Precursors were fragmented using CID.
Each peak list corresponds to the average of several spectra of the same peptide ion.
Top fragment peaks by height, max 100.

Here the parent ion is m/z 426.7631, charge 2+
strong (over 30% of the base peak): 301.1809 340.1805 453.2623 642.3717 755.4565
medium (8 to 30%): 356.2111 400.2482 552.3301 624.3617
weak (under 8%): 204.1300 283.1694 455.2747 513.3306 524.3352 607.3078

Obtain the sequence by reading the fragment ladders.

Converting the precursor at m/z 426.7631 (2+) to neutral mass gives 851.512 Da.

y ladder, starting at 19.018 for water plus a proton, read from the C-terminus:
y2 204.1300: +185.1122 = perhaps G + K (order unknown)
y3 301.1809: +97.0509 = P
y4 400.2482: +99.0673 = V
y5 513.3306: +113.0824 = L/I
y6 642.3717: +129.0411 = E
y7 755.4565: +113.0848 = L/I
From the last y ion to the whole peptide (MH+): 97.06 = P

For the b series, read from the N-terminus and start from a proton (1.007):
b ion 340.1805: +339.1732 = unidentified residues
b ion 453.2623: +113.0818 = L/I
b ion 552.3301: +99.0678 = V
Subtracting water and the last b ion from MH+: 282.18 = unidentified residues

From these steps alone: PLELVP[gap 185.1122]. Read L as L or I.

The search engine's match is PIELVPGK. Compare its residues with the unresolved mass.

The gap of 185.1122 is GK, calculated 185.116.
Total: 851.512 Da calculated, 851.512 Da from the precursor.

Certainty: confident, 99%
Peak assignments: 204.1300 is y(2)+, 283.1694 is y(3)-H2O+, 301.1809 is y(3)+, 340.1805 is b(3)+, 356.2111 is int(IEL), 400.2482 is y(4)+, 453.2623 is b(4)+, 455.2747 is int(IELV), 513.3306 is y(5)+, 524.3352 is a(5)+, 552.3301 is b(5)+, 624.3617 is y(6)-H2O+, 642.3717 is y(6)+, 755.4565 is y(7)+